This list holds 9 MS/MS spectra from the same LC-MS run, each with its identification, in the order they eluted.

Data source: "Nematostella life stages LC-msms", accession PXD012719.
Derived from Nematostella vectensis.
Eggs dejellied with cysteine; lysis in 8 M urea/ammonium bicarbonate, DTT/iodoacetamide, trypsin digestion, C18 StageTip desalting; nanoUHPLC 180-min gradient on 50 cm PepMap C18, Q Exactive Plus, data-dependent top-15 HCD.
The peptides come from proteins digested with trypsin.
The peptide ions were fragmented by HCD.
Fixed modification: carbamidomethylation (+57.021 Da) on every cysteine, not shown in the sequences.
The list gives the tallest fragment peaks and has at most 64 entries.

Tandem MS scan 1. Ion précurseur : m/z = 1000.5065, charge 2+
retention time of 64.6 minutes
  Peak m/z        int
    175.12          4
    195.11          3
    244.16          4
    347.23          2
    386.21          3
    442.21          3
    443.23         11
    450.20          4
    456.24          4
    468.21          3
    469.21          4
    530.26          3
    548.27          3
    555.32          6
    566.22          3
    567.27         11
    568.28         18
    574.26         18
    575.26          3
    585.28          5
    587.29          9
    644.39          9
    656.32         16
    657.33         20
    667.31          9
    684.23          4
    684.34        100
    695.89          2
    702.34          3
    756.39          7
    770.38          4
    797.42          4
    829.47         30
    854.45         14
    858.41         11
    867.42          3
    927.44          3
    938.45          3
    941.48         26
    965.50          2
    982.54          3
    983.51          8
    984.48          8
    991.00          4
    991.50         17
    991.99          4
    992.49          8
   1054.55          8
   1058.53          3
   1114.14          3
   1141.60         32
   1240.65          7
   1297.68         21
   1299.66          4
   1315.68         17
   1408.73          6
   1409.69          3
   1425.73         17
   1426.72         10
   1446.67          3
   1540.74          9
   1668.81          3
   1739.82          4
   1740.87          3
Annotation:
m/z 175.12: y1
m/z 386.21: y4
m/z 442.21: b4-17
m/z 443.23: y5
m/z 530.26: y6
m/z 574.26: b5
m/z 587.29: y7
m/z 667.31: y8-17
m/z 684.34: y8
m/z 702.34: b6
m/z 770.38: b16-17(2+)
m/z 797.42: y9
m/z 854.45: y10
m/z 858.41: b8
m/z 927.44: b9-18
m/z 941.48: y11
m/z 991.00: precursor-18(2+)
m/z 991.50: precursor-17(2+)
m/z 1054.55: y12
m/z 1058.53: b10
m/z 1141.60: y13
m/z 1240.65: y14
m/z 1297.68: y15
m/z 1315.68: b13
m/z 1408.73: y16-17
m/z 1425.73: y16
m/z 1540.74: y17
m/z 1668.81: y18
Best hit: KMAQDQGVSLSGIPGSGPGGR via the M+1 peak
Reliability: 99%
Other possibilities: nothing close
Modified residues: none
Molecular formula: C82H139N27O29S
Intensity explained: 62%
Source protein: Acetyltransferase component of pyruvate dehydrogenase complex (NEMVEDRAFT_v1g227398, A7SQK2)
Order not shown by the fragments: K1-A3, P18-G20

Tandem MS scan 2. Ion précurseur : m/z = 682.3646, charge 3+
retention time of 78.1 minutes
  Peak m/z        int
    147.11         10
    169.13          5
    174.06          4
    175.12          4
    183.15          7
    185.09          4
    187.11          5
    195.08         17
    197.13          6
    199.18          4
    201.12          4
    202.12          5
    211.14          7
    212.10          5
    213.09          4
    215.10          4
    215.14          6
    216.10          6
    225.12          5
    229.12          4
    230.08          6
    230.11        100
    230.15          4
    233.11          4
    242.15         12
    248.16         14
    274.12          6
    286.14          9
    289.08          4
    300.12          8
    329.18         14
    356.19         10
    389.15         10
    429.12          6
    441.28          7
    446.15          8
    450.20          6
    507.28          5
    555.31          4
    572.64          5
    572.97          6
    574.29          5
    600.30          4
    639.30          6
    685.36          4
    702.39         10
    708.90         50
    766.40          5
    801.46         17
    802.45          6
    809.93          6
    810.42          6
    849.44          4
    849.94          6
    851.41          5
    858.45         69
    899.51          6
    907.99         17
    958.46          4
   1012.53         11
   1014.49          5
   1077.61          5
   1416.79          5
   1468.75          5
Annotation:
m/z 147.11: y1
m/z 169.13: int. VP-28
m/z 183.15: int. PL-28
m/z 185.09: int. PS
m/z 197.13: int. VP
m/z 202.12: a2
m/z 211.14: int. PL
m/z 212.10: b2-18
m/z 213.09: b2-17
m/z 230.11: b2
m/z 230.15: y2-18
m/z 242.15: int. QL
m/z 248.16: y2
m/z 300.12: int. PSD
m/z 329.18: b3
m/z 572.64: y15(3+)
m/z 572.97: y15(3+) iso1
m/z 639.30: int. PSDPLE
m/z 708.90: y12(2+)
m/z 766.40: y13(2+)
m/z 809.93: y14(2+)
m/z 849.94: y15-17(2+)
m/z 858.45: y15(2+)
m/z 907.99: y16(2+)
m/z 1077.61: y9
m/z 1416.79: y12
Best hit: TQVPSDPLEYRPTQLATK via the M+1 peak
Reliability: 90%
Other possibilities: nothing close
Modified residues: none
Molecular formula: C90H146N24O30
Intensity explained: 62%
Source protein: Signal transducer and activator of transcription (NEMVEDRAFT_v1g241935, A7S084)
Order not shown by the fragments: T1-Q2, P7-E9, Y10-A16

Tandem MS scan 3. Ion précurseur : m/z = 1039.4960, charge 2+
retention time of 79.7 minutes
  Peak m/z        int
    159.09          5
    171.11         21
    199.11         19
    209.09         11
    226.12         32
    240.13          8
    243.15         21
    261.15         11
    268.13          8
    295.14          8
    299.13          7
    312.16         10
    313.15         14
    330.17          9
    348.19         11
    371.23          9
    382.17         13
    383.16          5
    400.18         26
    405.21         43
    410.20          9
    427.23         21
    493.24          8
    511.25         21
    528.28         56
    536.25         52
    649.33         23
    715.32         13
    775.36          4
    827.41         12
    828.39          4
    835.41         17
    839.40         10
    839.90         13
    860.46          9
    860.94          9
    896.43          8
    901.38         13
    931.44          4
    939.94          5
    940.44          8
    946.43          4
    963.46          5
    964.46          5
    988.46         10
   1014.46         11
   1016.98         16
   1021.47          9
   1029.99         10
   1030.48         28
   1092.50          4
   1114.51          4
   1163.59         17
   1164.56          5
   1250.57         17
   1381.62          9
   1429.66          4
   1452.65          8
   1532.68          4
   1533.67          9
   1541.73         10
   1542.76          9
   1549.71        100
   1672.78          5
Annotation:
m/z 159.09: immonium W
m/z 171.11: a2
m/z 199.11: b2
m/z 243.15: y2-18
m/z 261.15: y2
m/z 268.13: b3-18
m/z 299.13: int. PSN
m/z 330.17: y3-18
m/z 348.19: y3
m/z 382.17: b4-18
m/z 383.16: b4-17
m/z 400.18: b4
m/z 405.21: y4
m/z 427.23: int. PSNK
m/z 493.24: b10(2+)
m/z 511.25: b5-17
m/z 528.28: b5
m/z 536.25: y5
m/z 649.33: y6
m/z 775.36: y14(2+)
m/z 827.41: b8
m/z 828.39: b15-17(2+)
m/z 835.41: y7
m/z 839.40: y15(2+)
m/z 839.90: y15(2+) iso1
m/z 896.43: y16(2+)
m/z 931.44: y17-17(2+)
m/z 939.94: y17(2+)
m/z 940.44: y17(2+) iso1
m/z 946.43: y8-17
m/z 963.46: y8
m/z 964.46: y8 iso1
m/z 988.46: y18(2+)
m/z 1029.99: precursor-18(2+)
m/z 1030.48: precursor-17(2+)
m/z 1092.50: y9
m/z 1114.51: b11
m/z 1250.57: y11
m/z 1381.62: y12
m/z 1452.65: y13
m/z 1532.68: y14-17
m/z 1533.67: y14-17 iso1
m/z 1541.73: b14
m/z 1549.71: y14
m/z 1672.78: b15
Best hit: TPSNKPAMSAEQWIMGSNK via the M+1 peak
Reliability: 99%
Other possibilities: nothing close
Modified residues: none
Molecular formula: C88H141N25O29S2
Intensity explained: 76%
Source protein: Coronin (NEMVEDRAFT_v1g206544, A7S473)
Order not shown by the fragments: S9-A10, N18-K19

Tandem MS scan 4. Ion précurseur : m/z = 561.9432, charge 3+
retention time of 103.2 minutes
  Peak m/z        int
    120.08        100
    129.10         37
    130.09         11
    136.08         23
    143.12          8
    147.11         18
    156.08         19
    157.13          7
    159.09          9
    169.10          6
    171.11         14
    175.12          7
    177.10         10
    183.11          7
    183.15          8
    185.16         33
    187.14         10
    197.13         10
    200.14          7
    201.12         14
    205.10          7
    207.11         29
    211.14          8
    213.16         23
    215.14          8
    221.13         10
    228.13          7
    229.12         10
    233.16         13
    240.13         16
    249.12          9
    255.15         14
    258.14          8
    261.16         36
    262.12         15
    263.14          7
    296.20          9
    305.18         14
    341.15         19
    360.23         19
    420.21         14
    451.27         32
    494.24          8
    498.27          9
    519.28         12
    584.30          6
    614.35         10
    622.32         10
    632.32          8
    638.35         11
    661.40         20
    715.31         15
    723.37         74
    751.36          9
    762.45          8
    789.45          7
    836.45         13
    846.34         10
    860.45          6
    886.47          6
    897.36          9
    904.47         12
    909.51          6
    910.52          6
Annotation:
m/z 120.08: immonium F
m/z 129.10: y1-18
m/z 130.09: y1-17
m/z 147.11: y1
m/z 200.14: y2-18
m/z 201.12: y2-17
m/z 305.18: y3
m/z 341.15: int. PEN
m/z 420.21: y4
m/z 519.28: y5
m/z 715.31: b6
m/z 723.37: y7
m/z 836.45: y8
Best hit: LCTPENMIGFVDSAK via the M+2 peak
Reliability: 85%
Other possibilities: nothing close
Modified residues: only the fixed ones
Molecular formula: C72H116N18O24S2
Intensity explained: 36%
Source protein: Vesicle-fusing ATPase (NEMVEDRAFT_v1g171134, A7SJ74)
Order not shown by the fragments: L1-N6, G9-F10, S13-A14

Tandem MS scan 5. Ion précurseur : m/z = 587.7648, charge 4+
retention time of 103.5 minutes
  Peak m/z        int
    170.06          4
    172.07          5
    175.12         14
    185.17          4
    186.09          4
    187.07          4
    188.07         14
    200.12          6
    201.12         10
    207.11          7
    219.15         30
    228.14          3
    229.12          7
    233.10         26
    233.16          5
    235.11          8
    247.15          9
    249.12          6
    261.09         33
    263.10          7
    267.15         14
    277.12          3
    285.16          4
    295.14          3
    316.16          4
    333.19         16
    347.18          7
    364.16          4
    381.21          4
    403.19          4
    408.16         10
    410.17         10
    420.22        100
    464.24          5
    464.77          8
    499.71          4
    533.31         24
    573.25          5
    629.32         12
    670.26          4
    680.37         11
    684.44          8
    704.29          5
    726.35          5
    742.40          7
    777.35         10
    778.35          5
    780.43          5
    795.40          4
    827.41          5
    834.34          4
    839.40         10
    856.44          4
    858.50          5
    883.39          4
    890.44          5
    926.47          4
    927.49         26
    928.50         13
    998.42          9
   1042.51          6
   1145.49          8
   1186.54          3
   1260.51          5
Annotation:
m/z 175.12: y1
m/z 201.12: int. IS
m/z 233.10: a2
m/z 235.11: int. FD-28
m/z 249.12: int. EF-28
m/z 261.09: b2
m/z 263.10: int. FD
m/z 267.15: int. FF-28
m/z 277.12: int. EF
m/z 295.14: int. FF
m/z 316.16: y3-17
m/z 333.19: y3
m/z 364.16: int. PEH
m/z 403.19: y4-17
m/z 408.16: b3
m/z 410.17: int. FFD
m/z 420.22: y4
m/z 533.31: y5
m/z 670.26: b5
m/z 680.37: y6
m/z 726.35: y12(2+)
m/z 795.40: y7
m/z 834.34: b13(2+)
m/z 839.40: y14(2+)
m/z 1186.54: y10
Best hit: MEFFDPEHKEDFDFISGTR via the M+1 peak
Reliability: 99%
Other possibilities: nothing close
Modified residues: none
Molecular formula: C106H147N25O34S
Intensity explained: 54%
Source protein: Uncharacterized protein (NEMVEDRAFT_v1g231946, A7RKZ0)
Order not shown by the fragments: M1-E2, F4-D5, P6-E7, H8-K9, E10-F12, G17-T18

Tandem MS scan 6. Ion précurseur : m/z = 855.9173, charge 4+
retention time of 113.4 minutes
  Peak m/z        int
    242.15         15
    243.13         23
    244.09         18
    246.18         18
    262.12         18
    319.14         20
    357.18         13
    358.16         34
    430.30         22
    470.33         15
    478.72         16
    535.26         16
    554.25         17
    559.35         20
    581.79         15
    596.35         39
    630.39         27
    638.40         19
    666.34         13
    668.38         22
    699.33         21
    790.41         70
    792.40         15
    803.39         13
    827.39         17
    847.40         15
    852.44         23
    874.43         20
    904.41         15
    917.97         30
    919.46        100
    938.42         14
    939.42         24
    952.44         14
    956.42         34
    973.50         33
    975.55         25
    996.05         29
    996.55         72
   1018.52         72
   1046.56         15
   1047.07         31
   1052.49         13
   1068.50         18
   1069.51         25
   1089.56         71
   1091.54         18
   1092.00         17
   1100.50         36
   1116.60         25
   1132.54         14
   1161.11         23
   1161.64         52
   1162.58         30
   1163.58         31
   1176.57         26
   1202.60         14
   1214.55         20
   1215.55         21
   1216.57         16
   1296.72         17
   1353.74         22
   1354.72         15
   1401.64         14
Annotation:
m/z 242.15: b2
m/z 246.18: y2
m/z 430.30: y4
m/z 554.25: b5-17
m/z 559.35: y5
m/z 630.39: y6
m/z 699.33: b6
m/z 790.41: y7
m/z 827.39: b7
m/z 919.46: y8
m/z 938.42: b8-18
m/z 939.42: b8-17
m/z 956.42: b8
m/z 1018.52: y9
m/z 1052.49: b9-17
m/z 1069.51: b9
m/z 1089.56: y10
m/z 1100.50: b22-18(2+)
m/z 1132.54: y23(2+)
Best hit: QLEEAQQELSGASSEADKASASIAVECAEALVK via the M+1 peak
Reliability: 90%
Other possibilities: nothing close
Modified residues: only the fixed ones
Molecular formula: C141H235N39O57S
Intensity explained: 38%
Source protein: ATP synthase F(1) complex subunit delta, mitochondrial (NEMVEDRAFT_v1g186353, A7S6P8)
Order not shown by the fragments: Q1-L2, E3-Q6, G11-I23, A30-L31, V32-K33

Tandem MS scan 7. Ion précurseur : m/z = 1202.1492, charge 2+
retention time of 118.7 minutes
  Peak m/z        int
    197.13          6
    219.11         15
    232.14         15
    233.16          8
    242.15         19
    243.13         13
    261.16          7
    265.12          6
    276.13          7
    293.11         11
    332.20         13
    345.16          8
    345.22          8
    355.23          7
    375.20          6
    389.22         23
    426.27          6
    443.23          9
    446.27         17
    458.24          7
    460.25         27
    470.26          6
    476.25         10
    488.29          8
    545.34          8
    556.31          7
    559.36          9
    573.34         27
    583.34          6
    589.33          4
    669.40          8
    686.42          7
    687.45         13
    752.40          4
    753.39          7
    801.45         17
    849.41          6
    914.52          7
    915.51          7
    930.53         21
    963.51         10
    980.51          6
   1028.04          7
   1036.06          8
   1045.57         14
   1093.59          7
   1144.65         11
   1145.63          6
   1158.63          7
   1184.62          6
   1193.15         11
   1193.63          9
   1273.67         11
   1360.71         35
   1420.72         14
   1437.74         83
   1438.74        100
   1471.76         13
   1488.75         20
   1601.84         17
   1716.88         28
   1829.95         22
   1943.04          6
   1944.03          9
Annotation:
m/z 219.11: b2
m/z 232.14: y2
m/z 242.15: int. IQ
m/z 332.20: b3
m/z 345.22: y3
m/z 355.23: int. IQI
m/z 426.27: int. AIQI
m/z 443.23: b4-17
m/z 446.27: y4
m/z 460.25: b4
m/z 470.26: int. QIID
m/z 545.34: a5
m/z 556.31: b5-17
m/z 559.36: y5
m/z 573.34: b5
m/z 669.40: b6-17
m/z 686.42: b6
m/z 687.45: y6
m/z 801.45: b7
m/z 914.52: b8
m/z 930.53: y8
m/z 963.51: y17-17(2+)
m/z 1036.06: y18(2+)
m/z 1045.57: y9
m/z 1144.65: y10
m/z 1193.15: precursor-17(2+)
m/z 1273.67: y11
m/z 1360.71: y12
m/z 1471.76: y13-17
m/z 1488.75: y13
m/z 1601.84: y14
m/z 1716.88: y15
m/z 1829.95: y16
m/z 1943.04: y17
Best hit: FAIQIIDLQSEVDNEKLTLGR via the M+1 peak
Reliability: 99%
Other possibilities: nothing close
Modified residues: none
Molecular formula: C106H176N28O35
Intensity explained: 54%
Source protein: Peptidase M14 domain-containing protein (NEMVEDRAFT_v1g98336, A7RYY0)
Order not shown by the fragments: F1-A2, N14-E15, G20-R21

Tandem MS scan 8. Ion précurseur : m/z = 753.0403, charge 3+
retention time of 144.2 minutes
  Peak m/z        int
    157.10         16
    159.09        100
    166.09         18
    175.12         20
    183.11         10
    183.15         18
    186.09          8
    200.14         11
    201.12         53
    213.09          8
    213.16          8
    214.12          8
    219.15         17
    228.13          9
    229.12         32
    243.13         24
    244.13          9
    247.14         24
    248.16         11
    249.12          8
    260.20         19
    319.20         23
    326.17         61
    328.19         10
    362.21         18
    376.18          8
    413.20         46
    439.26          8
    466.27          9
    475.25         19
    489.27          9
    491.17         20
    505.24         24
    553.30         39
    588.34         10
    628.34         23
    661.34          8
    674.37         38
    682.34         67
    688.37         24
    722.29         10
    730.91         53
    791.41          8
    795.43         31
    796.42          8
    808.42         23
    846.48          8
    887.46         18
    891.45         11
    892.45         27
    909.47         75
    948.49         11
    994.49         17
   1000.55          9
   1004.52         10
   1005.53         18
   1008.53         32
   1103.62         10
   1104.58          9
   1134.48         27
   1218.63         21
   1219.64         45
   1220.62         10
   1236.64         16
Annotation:
m/z 248.16: y2
m/z 319.20: y3
m/z 326.17: int. PLD
m/z 328.19: int. DLV
m/z 413.20: int. DISP
m/z 439.26: int. PLDL
m/z 466.27: y4
m/z 553.30: y5
m/z 682.34: y6
m/z 722.29: b7
m/z 795.43: y7
m/z 891.45: y8-18
m/z 892.45: y8-17
m/z 909.47: y8
m/z 1008.53: y9
m/z 1103.62: y10-18
m/z 1104.58: y10-17
m/z 1134.48: b11
m/z 1218.63: y11-18
m/z 1219.64: y11-18 iso1
m/z 1236.64: y11
Best hit: SSMGMDISPLDLVNIESFATK via the M+2 peak
Reliability: 99%
Other possibilities: nothing close
Modified residues: none
Molecular formula: C97H159N23O34S2
Intensity explained: 42%
Source protein: Nucleolar protein 56 (NEMVEDRAFT_v1g170437, A7SGM6)
Order not shown by the fragments: S1-I7, S8-L10, T20-K21

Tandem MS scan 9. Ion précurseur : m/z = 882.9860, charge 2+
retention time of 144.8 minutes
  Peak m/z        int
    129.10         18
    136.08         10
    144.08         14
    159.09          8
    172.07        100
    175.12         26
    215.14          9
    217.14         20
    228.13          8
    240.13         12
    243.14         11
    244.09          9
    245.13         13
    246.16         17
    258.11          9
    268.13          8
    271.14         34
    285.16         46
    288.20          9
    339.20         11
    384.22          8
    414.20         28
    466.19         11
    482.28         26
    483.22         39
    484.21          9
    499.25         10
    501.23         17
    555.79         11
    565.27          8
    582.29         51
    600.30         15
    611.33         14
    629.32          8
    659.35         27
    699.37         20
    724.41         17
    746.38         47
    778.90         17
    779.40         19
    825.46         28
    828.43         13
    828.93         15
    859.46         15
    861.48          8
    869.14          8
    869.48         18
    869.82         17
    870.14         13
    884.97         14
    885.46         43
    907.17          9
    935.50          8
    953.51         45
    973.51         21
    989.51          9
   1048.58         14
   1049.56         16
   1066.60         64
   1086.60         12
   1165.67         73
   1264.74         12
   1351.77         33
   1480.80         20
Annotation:
m/z 144.08: a1
m/z 172.07: b1
m/z 175.12: y1
m/z 215.14: int. TL
m/z 268.13: b2-17
m/z 285.16: b2
m/z 288.20: y2
m/z 414.20: b3
m/z 482.28: y4
m/z 483.22: b4-18
m/z 501.23: b4
m/z 582.29: b5-18
m/z 600.30: b5
m/z 611.33: y5
m/z 699.37: b6
m/z 724.41: y6
m/z 825.46: y7
m/z 935.50: y8-18
m/z 953.51: y8
m/z 1049.56: y9-17
m/z 1066.60: y9
m/z 1165.67: y10
m/z 1264.74: y11
m/z 1351.77: y12
m/z 1480.80: y13
Best hit: [+43.0058]-QIESVVLQTLEGHLR
Reliability: 90%
Other possibilities: nothing close
Modified residues: carbamylation on the N-terminus
Molecular formula: C76H129N23O25
Intensity explained: 56%
Source protein: Band 7 domain-containing protein (NEMVEDRAFT_v1g189130, A7SF43)
Order not shown by the fragments: G12-H13